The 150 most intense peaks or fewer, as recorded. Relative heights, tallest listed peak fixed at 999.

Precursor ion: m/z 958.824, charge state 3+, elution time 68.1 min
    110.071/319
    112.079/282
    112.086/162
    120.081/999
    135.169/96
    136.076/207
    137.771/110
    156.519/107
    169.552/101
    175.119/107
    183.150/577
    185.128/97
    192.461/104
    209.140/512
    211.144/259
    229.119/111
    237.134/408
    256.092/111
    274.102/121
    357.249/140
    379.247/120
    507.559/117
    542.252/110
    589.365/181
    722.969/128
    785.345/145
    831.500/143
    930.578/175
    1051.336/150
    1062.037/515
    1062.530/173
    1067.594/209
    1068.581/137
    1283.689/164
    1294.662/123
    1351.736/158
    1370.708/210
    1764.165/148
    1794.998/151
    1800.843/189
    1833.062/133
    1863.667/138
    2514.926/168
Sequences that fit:
1. LADGTFFPILDENASSEHVIELTTVR: good
PTMs: none | Chemical formula: C128H200N32O43 | Calculated mass: 2873.4447 Da | Matched intensity: 39% | Backbone bonds with an ion: 8 of 25 | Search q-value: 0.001 | Source protein: LysM domain-containing protein (TPE_2221, S5ZWD8) | Location: 39-64 | Order taken from the database: L1-A2, D3-F7, P8-A14, S16-H18, I20-E21, L22-V25
Matched peaks:
- 175.119: y1 +R
- 589.365: y5
- 831.500: y7 +IE
- 930.578: y8 +V
- 1283.689: y11 +SEH
- 1370.708: y12 +S
- 1062.037: y19^2+
- 185.128: b2 +LA
- 256.092: internal DGT-H2O
- 274.102: internal DGT
- 110.071: immonium H
- 112.086: immonium R-NH3
- 120.081: immonium F
- 1062.530: y19^2+ iso1

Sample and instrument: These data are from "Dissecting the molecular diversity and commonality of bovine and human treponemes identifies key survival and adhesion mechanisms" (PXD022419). Protease used: trypsin. Tandem mass spectra were obtained on Q Exactive.